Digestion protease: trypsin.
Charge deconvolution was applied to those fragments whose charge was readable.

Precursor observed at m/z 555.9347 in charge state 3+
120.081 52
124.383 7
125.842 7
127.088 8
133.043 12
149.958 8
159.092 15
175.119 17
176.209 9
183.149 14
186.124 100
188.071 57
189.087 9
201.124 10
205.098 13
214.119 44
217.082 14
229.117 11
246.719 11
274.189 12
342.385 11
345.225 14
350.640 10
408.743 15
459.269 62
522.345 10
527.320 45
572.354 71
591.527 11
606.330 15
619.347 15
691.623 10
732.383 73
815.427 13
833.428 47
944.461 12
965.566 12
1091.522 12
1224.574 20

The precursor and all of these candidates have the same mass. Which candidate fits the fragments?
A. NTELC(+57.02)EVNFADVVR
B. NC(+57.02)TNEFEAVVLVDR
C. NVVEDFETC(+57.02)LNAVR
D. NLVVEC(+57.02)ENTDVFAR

C, peptide NVVEDFETC(+57.02)LNAVR. Matched b and y ion counts: 2 for A, 1 for B, 9 for C and 1 for D.

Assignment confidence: very strong
Fragment assignments:
120.081: immonium F
133.043: immonium C(cam)
175.119: y1
186.124: a2
201.124: VE-CO internal
214.119: b2
229.117: VE internal
274.189: y2
345.225: y3
459.269: y4
572.354: y5
732.383: y6
815.427: y7-H2O
833.428: y7
944.461: y8-H2O
1224.574: y10